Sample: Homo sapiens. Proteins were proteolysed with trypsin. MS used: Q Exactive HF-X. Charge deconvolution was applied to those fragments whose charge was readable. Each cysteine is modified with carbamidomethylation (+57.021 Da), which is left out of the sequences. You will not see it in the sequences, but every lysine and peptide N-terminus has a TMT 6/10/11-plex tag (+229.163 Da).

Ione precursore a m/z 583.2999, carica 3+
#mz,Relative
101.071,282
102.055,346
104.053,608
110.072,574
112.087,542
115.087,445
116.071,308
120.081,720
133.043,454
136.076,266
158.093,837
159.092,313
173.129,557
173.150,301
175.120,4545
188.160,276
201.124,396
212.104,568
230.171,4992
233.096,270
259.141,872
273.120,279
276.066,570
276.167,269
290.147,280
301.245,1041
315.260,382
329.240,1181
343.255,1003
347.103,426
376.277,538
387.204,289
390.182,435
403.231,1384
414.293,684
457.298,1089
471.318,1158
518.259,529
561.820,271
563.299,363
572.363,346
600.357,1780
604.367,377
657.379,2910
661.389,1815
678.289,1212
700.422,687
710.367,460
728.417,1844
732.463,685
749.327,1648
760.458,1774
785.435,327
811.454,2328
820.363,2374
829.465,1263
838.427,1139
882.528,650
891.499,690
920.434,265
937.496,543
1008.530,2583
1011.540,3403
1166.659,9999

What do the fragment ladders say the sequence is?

In neutral form, the 3+ precursor at m/z 583.2999 has a mass of 1746.878 Da.

Series: y; read from: C-terminus; start: water plus a proton (19.018):
y1 175.120: +156.102 = R
y2 290.147: +115.027 = D
y3 403.231: +113.084 = L/I
y4 518.259: +115.028 = D
y5 678.289: +160.030 = C(+57.02)
y6 749.327: +71.038 = A
y7 820.363: +71.036 = A
What remains between the final y ion and the whole peptide (MH+)? 927.52 = an unresolved gap

b series, N-terminal end first, starting from the mass of a proton (1.007):
b1 343.255: +342.248 = L/I with the terminal +229.16
b2 414.293: +71.038 = A
b3 471.318: +57.025 = G
b4 600.357: +129.039 = E
b5 657.379: +57.022 = G
b6 728.417: +71.038 = A
b7 829.465: +101.048 = T

From b 829.465, y 820.363 and the neutral mass: 99.06 = V

With a calculated mass of 1746.877 Da, LAGEGATVAACDLDR is the matched peptide. The steps do not tell L from I, so the letters chosen there are not shown by the ladders.

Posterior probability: 0.99
Labelled peaks: 175.12 y1, 290.15 y2, 403.23 y3, 518.26 y4, 678.29 y5, 749.33 y6, 820.36 y7, 343.26 b1, 414.29 b2, 471.32 b3, 600.36 b4, 657.38 b5, 728.42 b6, 829.47 b7, 158.09 y1-NH3, 273.12 y2-NH3, 811.45 b7-H2O, 315.26 a1, 572.36 a4, 700.42 a6, 347.10 internal-ACD, 102.06 imm(E), 112.09 imm(R-NH3), 133.04 imm(C(cam)), 230.17 intact tag